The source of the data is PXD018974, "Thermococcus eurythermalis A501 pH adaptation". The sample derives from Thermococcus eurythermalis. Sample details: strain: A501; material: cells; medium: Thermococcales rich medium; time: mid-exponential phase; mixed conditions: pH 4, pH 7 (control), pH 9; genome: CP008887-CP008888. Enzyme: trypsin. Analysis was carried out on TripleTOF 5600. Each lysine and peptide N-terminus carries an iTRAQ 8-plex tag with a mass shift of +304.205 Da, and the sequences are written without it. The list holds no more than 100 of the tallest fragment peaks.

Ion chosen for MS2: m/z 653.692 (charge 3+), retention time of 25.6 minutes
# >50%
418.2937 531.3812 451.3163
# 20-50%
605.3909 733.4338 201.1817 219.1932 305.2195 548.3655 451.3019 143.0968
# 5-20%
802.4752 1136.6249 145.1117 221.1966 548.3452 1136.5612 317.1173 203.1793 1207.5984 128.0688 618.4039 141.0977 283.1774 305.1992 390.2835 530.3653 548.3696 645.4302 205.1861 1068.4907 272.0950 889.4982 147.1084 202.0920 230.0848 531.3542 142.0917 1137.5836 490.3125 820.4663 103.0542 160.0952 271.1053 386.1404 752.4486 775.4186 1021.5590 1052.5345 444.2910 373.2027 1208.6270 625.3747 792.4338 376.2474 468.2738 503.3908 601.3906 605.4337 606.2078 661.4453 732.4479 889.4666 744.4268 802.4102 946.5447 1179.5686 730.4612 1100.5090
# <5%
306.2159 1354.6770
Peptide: LISDSSGGDAFGPK - high
Modifications: only the fixed ones; Elemental formula: C72[13C]14H139N21[15N]2O28; Calculated monoisotopic mass: 1958.0570 Da; Source protein: Aldehyde:ferredoxin oxidoreductase (TEU_07005, A0A097QUE6); Position in protein: 87-100; Taxon: Thermococcus eurythermalis; Neutral mass: 1958.054 Da
Fragment matches:
mz,ion
451.3163,y1+ +K
548.3696,y2+ +P
605.3909,y3+ +G
752.4486,y4+ +F
1052.5345,y8+
418.2937,b1+ +L
531.3812,b2+ +I
618.4039,b3+ +S
733.4338,b4+ +D
820.4663,b5+ +S
1021.5590,b8+ +SGG
1136.5612,b9+ +D
1207.5984,b10+ +A
1354.6770,b11+ +F
531.3542,y2-NH3+
1208.6270,y10-H2O+
802.4752,b5-H2O+
889.4982,b6-H2O+
503.3908,a2+
1137.5836,b9+ 13C